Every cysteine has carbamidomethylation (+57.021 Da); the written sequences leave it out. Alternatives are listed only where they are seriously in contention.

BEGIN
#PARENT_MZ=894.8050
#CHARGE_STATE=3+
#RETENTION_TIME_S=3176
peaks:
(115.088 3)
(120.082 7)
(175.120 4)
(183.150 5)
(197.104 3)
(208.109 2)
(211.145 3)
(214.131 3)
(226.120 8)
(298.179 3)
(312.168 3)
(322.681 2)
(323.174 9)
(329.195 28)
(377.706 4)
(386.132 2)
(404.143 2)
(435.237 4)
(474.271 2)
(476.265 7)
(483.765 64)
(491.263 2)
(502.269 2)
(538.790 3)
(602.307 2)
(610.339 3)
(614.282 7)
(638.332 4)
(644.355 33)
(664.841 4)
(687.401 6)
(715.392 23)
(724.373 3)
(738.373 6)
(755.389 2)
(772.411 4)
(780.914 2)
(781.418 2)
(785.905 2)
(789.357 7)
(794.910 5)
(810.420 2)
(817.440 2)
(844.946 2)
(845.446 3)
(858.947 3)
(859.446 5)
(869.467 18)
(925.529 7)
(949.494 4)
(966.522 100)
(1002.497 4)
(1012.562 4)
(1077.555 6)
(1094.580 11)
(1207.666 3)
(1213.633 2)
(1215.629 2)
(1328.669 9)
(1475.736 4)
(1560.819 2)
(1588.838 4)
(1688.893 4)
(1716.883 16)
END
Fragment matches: immonium F 120.082, y1 175.120, int(LP-CO) 183.150, b2-NH3 197.104, int(LP) 211.145, b2 214.131, int(QP) 226.120, int(PLS) 298.179, y3-NH3 312.168, y6²⁺ 322.681, int(QPP) 323.174, y3 329.195, y8²⁺ 435.237, y4 476.265, y9²⁺ 483.765, int(PPQPA) 491.263, int(PFSGL) 502.269, b6 602.307, int(PPQPAF) 638.332, y6 644.355, b14²⁺ 664.841, a7 687.401, b7 715.392, b15²⁺ 738.373, y7-NH3 755.389, y7 772.411, b16-H2O²⁺ 785.905, b16²⁺ 794.910, b17²⁺ 858.947, b17²⁺ M+1 859.446, y8 869.467, b9 925.529, y9-NH3 949.494, y9 966.522, b10 1012.562, y10-NH3 1077.555, y10 1094.580, y11 1207.666, b13 1213.633, b14 1328.669, b15 1475.736, a17 1688.893, b17 1716.883
Putative peptide: GRPFSGLPLSGGSDFLQPPQPAFPGR
Confidence in the match: 99%
Molecular formula: C123H184N34O34
Precursor error: +8.1 ppm
Cleavages seen: 16 of 25
From protein: Coiled-coil domain-containing protein 117 (CCDC117, Q8IWD4)
Residues: 5-30
Order not shown by the fragments: G1-R2, P3-G6, P8-L9, G11-S13, P21-A22, P24-G25

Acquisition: Organism: Homo sapiens. For these spectra the fragmentation method was HCD.